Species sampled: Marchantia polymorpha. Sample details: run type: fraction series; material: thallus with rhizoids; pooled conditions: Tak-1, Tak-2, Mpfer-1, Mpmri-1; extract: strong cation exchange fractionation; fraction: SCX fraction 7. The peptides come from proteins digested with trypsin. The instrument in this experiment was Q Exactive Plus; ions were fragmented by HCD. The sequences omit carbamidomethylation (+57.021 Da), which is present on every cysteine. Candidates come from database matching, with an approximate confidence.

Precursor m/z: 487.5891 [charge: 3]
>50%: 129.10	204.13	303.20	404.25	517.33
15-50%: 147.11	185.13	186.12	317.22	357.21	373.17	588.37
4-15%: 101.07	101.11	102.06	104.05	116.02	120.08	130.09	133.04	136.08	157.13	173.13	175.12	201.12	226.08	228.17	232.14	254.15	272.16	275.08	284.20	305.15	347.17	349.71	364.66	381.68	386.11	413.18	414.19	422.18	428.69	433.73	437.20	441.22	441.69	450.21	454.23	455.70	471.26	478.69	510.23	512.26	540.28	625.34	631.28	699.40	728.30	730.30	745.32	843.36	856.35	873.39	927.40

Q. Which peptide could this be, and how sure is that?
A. KVENCNQAISIGK
Probability correct: 0.99
Close rivals: none close

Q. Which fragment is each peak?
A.
147.11,y_1
204.13,y_2
317.22,y_3
404.25,y_4
517.33,y_5
588.37,y_6
228.17,b_2
357.21,b_3
471.26,b_4
631.28,b_5
745.32,b_6
373.17,b_6^2+
873.39,b_7
437.20,b_7^2+
129.10,y_1-H2O
130.09,y_1-NH3
186.12,y_2-H2O
699.40,y_7-NH3
349.71,y_7-H2O^2+
454.23,b_4-NH3
728.30,b_6-NH3
364.66,b_6-NH3^2+
856.35,b_7-NH3
428.69,b_7-NH3^2+
927.40,b_8-NH3
101.11,a_1
157.13,int AI-CO
173.13,int IS-CO
185.13,int AI
201.12,int IS
254.15,int AIS-H2O
272.16,int AIS
275.08,int NC
101.07,Imm-Q
102.06,Imm-E
133.04,Imm-C(cam)

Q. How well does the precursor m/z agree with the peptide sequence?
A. By calculation the m/z is 487.5890, which means an error of +0.1 ppm.